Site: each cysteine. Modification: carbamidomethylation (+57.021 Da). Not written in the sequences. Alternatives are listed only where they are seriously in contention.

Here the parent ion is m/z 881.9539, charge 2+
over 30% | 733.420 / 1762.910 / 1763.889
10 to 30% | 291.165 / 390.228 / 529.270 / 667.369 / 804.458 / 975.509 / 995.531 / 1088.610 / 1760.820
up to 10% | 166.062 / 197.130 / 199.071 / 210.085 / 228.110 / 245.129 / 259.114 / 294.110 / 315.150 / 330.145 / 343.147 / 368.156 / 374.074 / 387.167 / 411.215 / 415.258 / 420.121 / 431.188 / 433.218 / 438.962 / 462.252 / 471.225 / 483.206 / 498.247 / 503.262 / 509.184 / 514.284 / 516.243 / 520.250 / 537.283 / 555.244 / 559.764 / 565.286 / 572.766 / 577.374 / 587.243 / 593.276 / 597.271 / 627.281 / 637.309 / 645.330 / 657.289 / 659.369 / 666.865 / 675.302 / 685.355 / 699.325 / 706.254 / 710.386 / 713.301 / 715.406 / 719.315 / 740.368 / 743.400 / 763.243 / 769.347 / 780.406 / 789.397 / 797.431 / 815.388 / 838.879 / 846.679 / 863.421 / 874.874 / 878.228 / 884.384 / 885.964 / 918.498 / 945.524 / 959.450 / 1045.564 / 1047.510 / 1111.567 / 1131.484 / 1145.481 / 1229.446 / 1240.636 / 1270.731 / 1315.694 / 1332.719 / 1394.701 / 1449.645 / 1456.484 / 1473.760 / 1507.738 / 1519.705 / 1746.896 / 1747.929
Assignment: ANTGSPFLGNAPVFVSGK
Assignment confidence: 0.99
PTMs: none
Calculated monoisotopic mass: 1761.9050 Da
Mass error: -6.7 ppm
Source protein: PQQ repeat protein (VNG_6297C, Q9HHP3)
Organism: Halobacterium salinarum
Observed mass: 1761.893 Da
Identified fragments: 291.165 -> y3, 390.228 -> y4, 733.420 -> y7, 804.458 -> y8, 918.498 -> y9, 975.509 -> y10, 1088.610 -> y11, 1332.719 -> y13, 666.865 -> y13(2+), 710.386 -> y14(2+), 431.188 -> b5, 675.302 -> b7, 959.450 -> b10, 715.406 -> y7-H2O, 1315.694 -> y13-NH3, 780.406 -> y16-H2O(2+), 657.289 -> b7-H2O, 1762.910 -> prec, 529.270 -> int(PFLGN)

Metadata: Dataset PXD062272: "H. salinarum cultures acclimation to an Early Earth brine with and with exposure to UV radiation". This sample is of Halobacterium salinarum NRC-1 origin. Recorded for this sample: strain: NRC-1; material: cell envelope extract; extract: cell envelope proteins, tryptic digest. The peptides result from digestion with trypsin. Source instrument: maXis.